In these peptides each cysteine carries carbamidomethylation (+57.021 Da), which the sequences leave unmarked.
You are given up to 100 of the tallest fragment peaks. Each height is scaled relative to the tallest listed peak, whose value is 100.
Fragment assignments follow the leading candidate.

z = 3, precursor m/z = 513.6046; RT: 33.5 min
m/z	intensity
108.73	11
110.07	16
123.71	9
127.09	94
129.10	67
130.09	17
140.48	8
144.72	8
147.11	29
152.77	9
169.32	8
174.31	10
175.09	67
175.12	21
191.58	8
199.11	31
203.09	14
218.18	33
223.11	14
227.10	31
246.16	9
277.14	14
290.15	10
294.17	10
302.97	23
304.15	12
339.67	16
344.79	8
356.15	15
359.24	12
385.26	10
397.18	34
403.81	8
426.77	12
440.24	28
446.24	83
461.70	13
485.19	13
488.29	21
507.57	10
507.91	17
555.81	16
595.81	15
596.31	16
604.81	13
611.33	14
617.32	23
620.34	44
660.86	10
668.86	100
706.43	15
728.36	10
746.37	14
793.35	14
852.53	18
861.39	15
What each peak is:
147.11  y1
852.53  y8
426.77  y8^2
555.81  y10^2
620.34  y11^2
668.86  y12^2
446.24  y12^3
203.09  b2
129.10  y1-H2O
130.09  y1-NH3
611.33  y11-H2O^2
175.09  a2
356.15  PEE internal
485.19  PEEE internal
Hits:
- AMPEEEPVRGPAKK (probable)
Mods: none
Elemental formula: C66H111N19O21S
Intensity explained: 42%
Bonds covered: 5 of 13
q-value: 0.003
Organism: Homo sapiens
Order taken from the database: A1-M2, P7-K13
Likely co-fragmented peptide: HRPSEADEEELAR [z=3] - y1 175.12, y2 246.16, b2 294.17, y3 359.24, y4 488.29, y5 617.32, y6 746.37, y7 861.39

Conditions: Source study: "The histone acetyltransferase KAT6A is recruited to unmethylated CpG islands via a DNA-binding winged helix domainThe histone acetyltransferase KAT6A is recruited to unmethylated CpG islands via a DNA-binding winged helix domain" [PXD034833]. The sample under study is from Homo sapiens. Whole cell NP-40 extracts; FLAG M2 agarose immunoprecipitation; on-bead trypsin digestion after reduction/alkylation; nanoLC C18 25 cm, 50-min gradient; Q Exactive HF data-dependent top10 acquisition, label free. Experimental condition: strain: HEK293; material: cells; extract: FLAG immunoprecipitation. Protein cleavage by trypsin. For these measurements the instrument was Q Exactive HF and fragmentation was done by HCD.